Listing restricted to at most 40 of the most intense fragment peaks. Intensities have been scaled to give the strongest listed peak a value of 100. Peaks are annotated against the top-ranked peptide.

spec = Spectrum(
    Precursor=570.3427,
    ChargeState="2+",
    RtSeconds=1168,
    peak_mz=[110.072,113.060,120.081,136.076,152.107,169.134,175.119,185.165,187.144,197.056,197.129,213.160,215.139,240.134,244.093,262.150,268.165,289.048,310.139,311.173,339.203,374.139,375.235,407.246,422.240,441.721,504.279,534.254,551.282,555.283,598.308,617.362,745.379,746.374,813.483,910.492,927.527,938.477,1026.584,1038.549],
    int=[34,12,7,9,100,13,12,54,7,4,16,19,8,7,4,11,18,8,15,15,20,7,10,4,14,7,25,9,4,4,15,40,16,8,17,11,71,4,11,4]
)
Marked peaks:
y7: 927.527
a2: 185.165
y5: 617.362
y4: 504.279
b2: 213.160
y6: 813.483
internal-NK[Crotonyl]: 311.173
y1: 175.119
y7-NH3: 910.492
y2: 262.150
y3: 375.235
y6++: 407.246
Suggested sequence: IVNK[Crotonyl]IEISR
Confidence: very strong
Mods: crotonylation on K4; Elemental formula: C51H90N14O15; Calculated mass: 1138.6710 Da; Mass error: -0.1 ppm; Intensity explained: 43%; Bond coverage: 7 of 8; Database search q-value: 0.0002; Measured neutral mass: 1138.671 Da; Stretches of unproven order: I1-V2

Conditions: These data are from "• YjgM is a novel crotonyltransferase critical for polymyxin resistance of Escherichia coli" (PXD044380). The sample was taken from Escherichia coli. Conditions of this sample: material: whole-cell protein; genotype: wild type; extract: crotonyl-lysine peptide enrichment. Cleaved with trypsin. Instrument used: Q Exactive. Fragmentation used: HCD.